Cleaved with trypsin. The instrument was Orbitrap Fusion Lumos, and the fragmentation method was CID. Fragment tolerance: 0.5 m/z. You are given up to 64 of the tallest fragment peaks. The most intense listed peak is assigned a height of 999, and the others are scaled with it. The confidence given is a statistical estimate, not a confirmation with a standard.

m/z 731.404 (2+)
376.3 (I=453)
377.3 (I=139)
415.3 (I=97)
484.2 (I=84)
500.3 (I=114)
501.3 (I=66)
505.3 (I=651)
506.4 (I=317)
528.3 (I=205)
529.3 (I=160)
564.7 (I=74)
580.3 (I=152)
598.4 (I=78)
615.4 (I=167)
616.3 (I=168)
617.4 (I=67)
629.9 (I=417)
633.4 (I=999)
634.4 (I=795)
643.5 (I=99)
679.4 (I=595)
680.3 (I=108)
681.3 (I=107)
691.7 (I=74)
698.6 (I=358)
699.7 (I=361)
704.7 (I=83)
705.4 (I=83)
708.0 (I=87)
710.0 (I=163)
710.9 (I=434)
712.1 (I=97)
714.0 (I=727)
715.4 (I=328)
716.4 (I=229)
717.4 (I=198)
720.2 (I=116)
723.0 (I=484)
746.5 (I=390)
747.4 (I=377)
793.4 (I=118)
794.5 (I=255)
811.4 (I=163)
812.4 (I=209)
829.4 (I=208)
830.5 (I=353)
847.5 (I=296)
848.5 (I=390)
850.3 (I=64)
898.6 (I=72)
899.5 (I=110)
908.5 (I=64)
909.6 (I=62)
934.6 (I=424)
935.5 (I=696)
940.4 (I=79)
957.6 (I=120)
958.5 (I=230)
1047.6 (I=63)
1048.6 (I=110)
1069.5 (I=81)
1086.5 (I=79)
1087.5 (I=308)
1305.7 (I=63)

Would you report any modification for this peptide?
Yes, the peptide bears a TMT 6/10/11-plex tag on K11.

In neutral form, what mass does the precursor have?
Take the m/z, subtract 1.00728, multiply what remains by 2, and you get 1460.793 Da.

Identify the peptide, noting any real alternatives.
LADDLSTLQEK(tmt)
Match confidence: 99%

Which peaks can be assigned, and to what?
y1+ 376.3, y1+ isotope 377.3, b4+ 415.3, a5+ 500.3, y2+ 505.3, b5+ 528.3, b6-NH3+ 598.4, b6+ or y3-H2O+ 615.4, y3-NH3+ 616.3, y3-NH3+ isotope 617.4, y3+ 633.4, b7+ 716.4, y4+ 746.5, b8-H2O+ 811.4, b8+ 829.4, y5+ 847.5, y6+ 934.6, b9-NH3+ 940.4, b9+ 957.6, y7+ 1047.6, b10-NH3+ 1069.5, b10+ 1086.5

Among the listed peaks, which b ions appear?
b4, b5, b7, b8, b9 and b10.

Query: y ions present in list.
y1, y2, y3, y4, y5, y6 and y7.

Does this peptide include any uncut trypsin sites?
There are none.